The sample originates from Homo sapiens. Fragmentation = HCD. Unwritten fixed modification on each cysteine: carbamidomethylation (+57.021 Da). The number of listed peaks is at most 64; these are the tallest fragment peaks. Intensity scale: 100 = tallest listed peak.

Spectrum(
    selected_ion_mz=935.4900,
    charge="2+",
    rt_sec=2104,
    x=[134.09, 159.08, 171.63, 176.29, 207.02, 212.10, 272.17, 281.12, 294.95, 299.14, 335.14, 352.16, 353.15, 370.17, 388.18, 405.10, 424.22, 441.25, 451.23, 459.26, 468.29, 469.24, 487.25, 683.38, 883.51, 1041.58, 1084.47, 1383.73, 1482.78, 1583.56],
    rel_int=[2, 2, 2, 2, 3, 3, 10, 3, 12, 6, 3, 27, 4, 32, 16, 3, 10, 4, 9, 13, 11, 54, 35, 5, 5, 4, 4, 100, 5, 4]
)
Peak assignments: 159.08 b(2)+, 272.17 y(2)+, 299.14 b(4)-H2O+, 370.17 b(5)-H2O+, 388.18 b(5)+, 459.26 a(6)+, 468.29 y(4)+, 469.24 b(6)-H2O+, 487.25 b(6)+, 683.38 y(6)+, 883.51 y(8)+, 1041.58 y(10)+, 1383.73 y(14)+, 1482.78 y(15)+
Top candidate: SAGTAVPSSASASLSQPVPR
Match probability: 0.90
Chemical formula: C78H132N24O29; Calculated mass: 1868.9592 Da; Error: +3.3 ppm; Intensity explained: 76%; Protein match: Lysine-specific demethylase RSBN1L (RSBN1L, Q6PCB5); Protein positions: 107-126; Organism: Homo sapiens; Residues the ladder does not order: S1-A2, G3-A5, P7-A10, S11-A12, S13-L14, S15-Q16, P17-V18, P19-R20